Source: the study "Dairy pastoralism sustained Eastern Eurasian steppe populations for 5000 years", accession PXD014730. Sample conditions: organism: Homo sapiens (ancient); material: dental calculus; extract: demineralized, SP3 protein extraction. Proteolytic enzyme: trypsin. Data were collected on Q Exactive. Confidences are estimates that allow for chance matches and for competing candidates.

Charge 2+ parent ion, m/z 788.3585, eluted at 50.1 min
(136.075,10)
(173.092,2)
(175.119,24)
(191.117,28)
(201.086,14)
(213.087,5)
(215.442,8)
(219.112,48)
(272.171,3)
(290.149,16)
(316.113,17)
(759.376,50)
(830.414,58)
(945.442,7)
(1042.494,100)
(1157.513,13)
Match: FAAEDPDAPENFPR, 99%
Elemental formula: C70H98N18O24
Theoretical neutral mass: 1574.7001 Da
Error: +1.5 ppm
Observed mass: 1574.702 Da
Residues the ladder does not order: F1-A2, P9-F12
Peak assignments: y1 175.119, y2 272.171, y6 759.376, y7 830.414, y8 945.442, y9 1042.494, y10 1157.513, b2 219.112, b3 290.149, a2 191.117, AE-CO internal 173.092, AE internal 201.086, DP internal 213.087, AED internal 316.113